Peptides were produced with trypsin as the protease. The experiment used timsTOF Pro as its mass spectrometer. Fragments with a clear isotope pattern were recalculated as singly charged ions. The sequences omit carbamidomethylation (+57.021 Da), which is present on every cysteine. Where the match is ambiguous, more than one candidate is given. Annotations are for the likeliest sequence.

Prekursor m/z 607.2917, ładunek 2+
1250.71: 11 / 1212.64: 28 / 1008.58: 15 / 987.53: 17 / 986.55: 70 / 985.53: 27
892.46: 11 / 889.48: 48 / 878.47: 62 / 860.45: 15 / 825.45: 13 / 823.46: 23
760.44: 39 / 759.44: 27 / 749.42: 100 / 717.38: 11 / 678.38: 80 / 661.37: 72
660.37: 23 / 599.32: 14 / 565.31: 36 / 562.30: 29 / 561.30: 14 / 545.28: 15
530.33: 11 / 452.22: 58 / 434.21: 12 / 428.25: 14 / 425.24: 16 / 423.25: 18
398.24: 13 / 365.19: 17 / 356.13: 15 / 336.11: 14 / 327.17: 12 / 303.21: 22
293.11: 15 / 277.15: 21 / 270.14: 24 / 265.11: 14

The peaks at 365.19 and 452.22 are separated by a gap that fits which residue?
Gap 87.03: serine (S), residue mass 87.03.

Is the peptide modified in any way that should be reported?
No, none.

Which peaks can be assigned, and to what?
[(365.19, "y3"), (452.22, "y4"), (565.31, "y5"), (678.38, "y6"), (749.42, "y7"), (878.47, "y8"), (336.11, "b3"), (434.21, "y4-H2O"), (660.37, "y6-H2O"), (860.45, "y8-H2O")]

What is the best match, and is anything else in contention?
GDYEALISSMK
Confidence: near certain

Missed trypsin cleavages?
Missed cleavages: none.

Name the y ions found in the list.
y3, y4, y5, y6, y7 and y8.

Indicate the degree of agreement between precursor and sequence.
theoretical_mz=607.2921; error=-0.7 ppm.